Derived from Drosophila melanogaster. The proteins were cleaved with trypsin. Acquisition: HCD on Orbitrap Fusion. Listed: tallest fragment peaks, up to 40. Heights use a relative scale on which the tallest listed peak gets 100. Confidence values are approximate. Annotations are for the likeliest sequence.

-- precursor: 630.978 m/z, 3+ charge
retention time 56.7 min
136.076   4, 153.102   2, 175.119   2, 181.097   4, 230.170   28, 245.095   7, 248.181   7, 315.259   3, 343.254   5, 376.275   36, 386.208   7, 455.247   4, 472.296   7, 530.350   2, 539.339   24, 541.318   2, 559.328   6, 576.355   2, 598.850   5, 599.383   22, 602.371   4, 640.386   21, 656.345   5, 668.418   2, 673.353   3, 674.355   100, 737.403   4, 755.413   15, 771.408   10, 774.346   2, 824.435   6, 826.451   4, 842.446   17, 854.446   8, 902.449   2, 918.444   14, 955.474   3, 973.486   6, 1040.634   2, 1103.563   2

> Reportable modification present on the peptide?
Yes, the peptide is modified: a TMT 6/10/11-plex tag on the N-terminus, oxidation on M6 and a TMT 6/10/11-plex tag on K12.

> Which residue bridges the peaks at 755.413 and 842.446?
The residue mass of serine (S) is 87.032, which matches the gap of 87.033.

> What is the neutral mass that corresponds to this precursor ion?
The value is 1889.912 Da, the product of (m/z − 1.00728) and 3.

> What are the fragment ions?
376.275 y1 +K[TMT6plex], 539.339 y2 +Y, 640.386 y3 +T, 755.413 y4 +D, 842.446 y5 +S, 973.486 y6 +M, 343.254 b1 +[TMT6plex]-L, 472.296 b2 +E, 559.328 b3 +S, 674.355 b4 +D, 771.408 b5 +P, 918.444 b6 +M[Oxidation], 737.403 y4-H2O, 824.435 y5-H2O, 955.474 y6-H2O, 541.318 b3-H2O, 656.345 b4-H2O, 854.446 b6-CH4SO, 315.259 a1, 245.095 int PM[Oxidation], 136.076 Y immonium, 230.170 tag ion

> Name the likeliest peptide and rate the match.
[TMT6plex]-LESDPM[Oxidation]MSDTYK[TMT6plex]
Reliability: almost certain

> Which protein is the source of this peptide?
Fasciclin-1 (Fas1, P10674), residues 474 to 485.

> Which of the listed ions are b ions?
b1, b2, b3, b4, b5 and b6.

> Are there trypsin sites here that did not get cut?
No missed cleavages.